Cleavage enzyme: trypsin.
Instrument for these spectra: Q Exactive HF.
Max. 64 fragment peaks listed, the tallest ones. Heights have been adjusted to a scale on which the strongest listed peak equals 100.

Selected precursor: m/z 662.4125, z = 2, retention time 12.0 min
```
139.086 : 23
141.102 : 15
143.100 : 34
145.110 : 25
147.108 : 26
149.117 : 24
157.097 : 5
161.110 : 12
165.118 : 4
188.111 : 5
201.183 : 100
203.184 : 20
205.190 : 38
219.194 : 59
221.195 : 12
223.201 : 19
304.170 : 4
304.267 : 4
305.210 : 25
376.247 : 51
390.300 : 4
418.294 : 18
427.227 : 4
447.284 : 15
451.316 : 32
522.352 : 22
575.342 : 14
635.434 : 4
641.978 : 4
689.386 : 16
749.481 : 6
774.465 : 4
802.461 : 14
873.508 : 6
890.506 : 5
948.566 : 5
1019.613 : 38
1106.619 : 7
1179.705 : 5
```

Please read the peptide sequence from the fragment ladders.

The neutral mass calculated from the precursor m/z 662.4125 and charge 2+ is 1322.810 Da.

From the C-terminus, the y series, with water plus one proton (19.018) as its origin:
y1 451.316: +432.298 = K(+304.21)
y2 522.352: +71.036 = A
y3 635.434: +113.082 = L/I
y4 749.481: +114.047 = N
y6 948.566: +199.085 = a gap, perhaps A + Q
Going from the last y ion to the whole peptide (MH+): 375.25 = A with the terminal +304.21

In the b series, reading runs from the N-terminus and begins at a proton (1.007):
b1 376.247: +375.240 = A with the terminal +304.21
b2 447.284: +71.037 = A
b3 575.342: +128.058 = Q
b4 689.386: +114.044 = N
b5 802.461: +113.075 = L/I
b6 873.508: +71.047 = A
Beyond the last b ion, up to the whole peptide (MH+, less water): 432.30 = K(+304.21)

matched_peptide = (+304.21)-AAQNIAK(+304.21); calculated_mass = 1322.813 Da. Telling L from I takes more than these masses.

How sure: very high, 99%
Annotated peaks:
m/z 305.21: intact tag
m/z 376.25: b1+
m/z 427.23: internal AQNI
m/z 447.28: b2+
m/z 451.32: y1+
m/z 522.35: y2+
m/z 575.34: b3+
m/z 635.43: y3+
m/z 689.39: b4+
m/z 749.48: y4+
m/z 802.46: b5+
m/z 873.51: b6+
m/z 948.57: y6+